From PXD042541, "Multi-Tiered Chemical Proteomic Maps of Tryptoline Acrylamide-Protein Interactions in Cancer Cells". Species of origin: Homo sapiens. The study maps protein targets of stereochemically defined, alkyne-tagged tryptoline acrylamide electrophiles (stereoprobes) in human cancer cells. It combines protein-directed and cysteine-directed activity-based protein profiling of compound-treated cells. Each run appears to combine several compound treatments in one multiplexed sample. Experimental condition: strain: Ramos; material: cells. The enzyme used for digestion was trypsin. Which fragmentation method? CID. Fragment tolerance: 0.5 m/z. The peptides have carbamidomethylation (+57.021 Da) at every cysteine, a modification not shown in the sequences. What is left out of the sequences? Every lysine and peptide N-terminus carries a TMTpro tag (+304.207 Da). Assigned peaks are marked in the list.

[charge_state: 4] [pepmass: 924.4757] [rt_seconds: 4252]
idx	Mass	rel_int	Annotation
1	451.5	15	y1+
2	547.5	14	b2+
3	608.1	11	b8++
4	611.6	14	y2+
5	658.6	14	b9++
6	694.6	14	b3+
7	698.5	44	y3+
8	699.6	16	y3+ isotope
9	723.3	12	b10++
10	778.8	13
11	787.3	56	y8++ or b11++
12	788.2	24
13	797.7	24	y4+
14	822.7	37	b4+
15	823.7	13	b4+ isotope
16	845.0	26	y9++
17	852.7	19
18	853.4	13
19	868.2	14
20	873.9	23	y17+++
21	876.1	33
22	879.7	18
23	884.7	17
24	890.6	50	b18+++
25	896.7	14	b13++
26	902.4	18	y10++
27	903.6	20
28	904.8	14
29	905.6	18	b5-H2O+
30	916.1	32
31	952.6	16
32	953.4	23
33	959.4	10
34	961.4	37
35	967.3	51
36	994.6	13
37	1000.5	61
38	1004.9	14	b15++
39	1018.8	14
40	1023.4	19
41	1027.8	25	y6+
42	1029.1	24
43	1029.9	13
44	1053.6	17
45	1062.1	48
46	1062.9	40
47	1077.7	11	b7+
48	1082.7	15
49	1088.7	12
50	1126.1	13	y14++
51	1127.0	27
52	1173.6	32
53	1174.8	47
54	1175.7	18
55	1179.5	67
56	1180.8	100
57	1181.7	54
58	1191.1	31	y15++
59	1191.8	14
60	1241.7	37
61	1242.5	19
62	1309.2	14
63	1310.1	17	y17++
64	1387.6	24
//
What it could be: {"ELFQTPGHTEESMTDDKITEVSCK": 0.99}
Formula: C140[13C]21H259N33[15N]6O54S2 | Calculated mass: 3693.8688 Da | Precursor error: +1.3 ppm | Matched intensity: 33% | Species: Homo sapiens | Neutral mass: 3693.874 Da